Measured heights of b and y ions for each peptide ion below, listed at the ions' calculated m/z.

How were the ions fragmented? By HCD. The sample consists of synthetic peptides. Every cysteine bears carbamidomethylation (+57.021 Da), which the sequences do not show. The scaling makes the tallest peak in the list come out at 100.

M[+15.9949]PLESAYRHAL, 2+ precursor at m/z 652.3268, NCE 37
132.102 6 (y1) | 203.139 5 (y2) | 245.095 28 (b2) | 340.198 22 (y3) | 358.180 27 (b3) | 409.219 6 (y7²⁺) | 473.741 3 (y8²⁺) | 482.731 6 (b8²⁺) | 496.299 10 (y4) | 530.283 3 (y9²⁺)
578.809 7 (y10²⁺) | 659.362 20 (y5) | 730.399 24 (y6) | 817.432 95 (y7) | 946.474 100 (y8) | 964.456 3 (b8) | 1059.558 48 (y9) | 1156.611 20 (y10)

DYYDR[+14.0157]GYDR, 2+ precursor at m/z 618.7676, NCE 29
175.119 33 (y1) | 279.098 6 (b2) | 340.677 50 (y5²⁺) | 398.191 3 (y6²⁺) | 479.723 3 (y7²⁺) | 510.231 9 (y4) | 561.254 100 (y8²⁺) | 727.305 2 (b5) | 784.326 2 (b6) | 947.389 7 (b7)
1062.416 35 (b8)

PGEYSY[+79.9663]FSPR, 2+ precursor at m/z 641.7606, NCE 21
155.081 20 (b2) | 272.172 42 (y2) | 284.124 92 (b3) | 359.204 26 (y3) | 447.187 53 (b4) | 506.272 25 (y4) | 534.219 18 (b5) | 593.234 8 (y9²⁺) | 749.302 28 (y5) | 836.334 86 (y6)
924.318 21 (b7) | 999.397 100 (y7) | 1011.350 26 (b8) | 1128.440 23 (y8) | 1185.461 44 (y9)

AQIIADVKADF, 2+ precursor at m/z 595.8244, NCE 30
166.086 4 (y1) | 200.103 100 (b2) | 281.113 2 (y2) | 313.187 37 (b3) | 426.271 3 (b4) | 480.245 19 (y4) | 579.314 14 (y5) | 694.341 11 (y6) | 765.378 33 (y7) | 878.462 31 (y8)
991.546 23 (y9) | 1025.563 2 (b10)

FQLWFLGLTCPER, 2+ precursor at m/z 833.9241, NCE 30
175.119 12 (y1) | 276.134 100 (b2) | 389.218 44 (b3) | 401.214 14 (y3) | 561.245 12 (y4) | 575.298 7 (b4) | 662.293 24 (y5) | 722.366 9 (b5) | 775.377 13 (y6) | 832.398 95 (y7)
945.482 72 (y8) | 1092.551 82 (y9) | 1278.630 64 (y10) | 1391.714 44 (y11)